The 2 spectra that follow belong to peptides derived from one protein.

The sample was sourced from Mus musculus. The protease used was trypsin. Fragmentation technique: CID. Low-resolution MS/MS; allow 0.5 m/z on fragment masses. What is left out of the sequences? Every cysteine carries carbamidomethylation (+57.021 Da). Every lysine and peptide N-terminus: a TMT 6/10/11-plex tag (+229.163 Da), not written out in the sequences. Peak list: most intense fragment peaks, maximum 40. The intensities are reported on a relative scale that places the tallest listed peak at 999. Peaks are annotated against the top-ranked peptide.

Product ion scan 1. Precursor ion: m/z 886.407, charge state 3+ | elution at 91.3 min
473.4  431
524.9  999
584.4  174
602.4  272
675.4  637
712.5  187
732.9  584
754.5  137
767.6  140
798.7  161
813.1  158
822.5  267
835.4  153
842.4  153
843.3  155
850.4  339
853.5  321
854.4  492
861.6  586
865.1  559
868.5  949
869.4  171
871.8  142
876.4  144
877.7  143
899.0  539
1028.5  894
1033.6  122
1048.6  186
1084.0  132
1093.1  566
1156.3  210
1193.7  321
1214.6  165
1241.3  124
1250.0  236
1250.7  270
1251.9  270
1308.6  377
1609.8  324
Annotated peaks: y2 473.4; y3 602.4; y6 861.6; y8 1033.6; y9 1193.7; y10 1308.6; y11++ 712.5; y13 1609.8; b4 1048.6; b4++ 524.9; b7++ 675.4; b8++ 732.9; b9++ 813.1; b11++ 899.0; b14++ 1028.5; b15++ 1093.1; y3-H2O 584.4; b15-H2O++ 1084.0
Ranking:
1. WKCDGEDDCGDGSDEPK (confidence 99%)

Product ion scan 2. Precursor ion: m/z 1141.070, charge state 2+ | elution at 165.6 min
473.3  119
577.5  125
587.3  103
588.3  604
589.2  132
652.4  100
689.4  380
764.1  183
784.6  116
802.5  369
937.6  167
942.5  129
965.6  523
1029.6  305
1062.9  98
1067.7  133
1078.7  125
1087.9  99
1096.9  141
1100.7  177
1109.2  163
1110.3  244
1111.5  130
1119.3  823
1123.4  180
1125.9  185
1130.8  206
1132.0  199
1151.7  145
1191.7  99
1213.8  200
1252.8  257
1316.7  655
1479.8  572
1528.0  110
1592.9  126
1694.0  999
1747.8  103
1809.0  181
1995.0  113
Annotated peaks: y5 577.5; y8 942.5; y9 1029.6; y10 1130.8; y11 1316.7; y12 1479.8; y13 1592.9; y14 1694.0; y15 1809.0; y16 1995.0; b2 473.3; b3 588.3; b4 689.4; b5 802.5; b6 965.6; b7 1151.7; b8 1252.8; b5-H2O 784.6; a6 937.6; precursor-H2O++ 1132.0; b3 isotope 589.2
Ranking:
1. GWDTLYWTSYTTSTITR (confidence 99%)

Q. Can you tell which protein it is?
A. Prolow-density lipoprotein receptor-related protein 1 (Lrp1, Q91ZX7).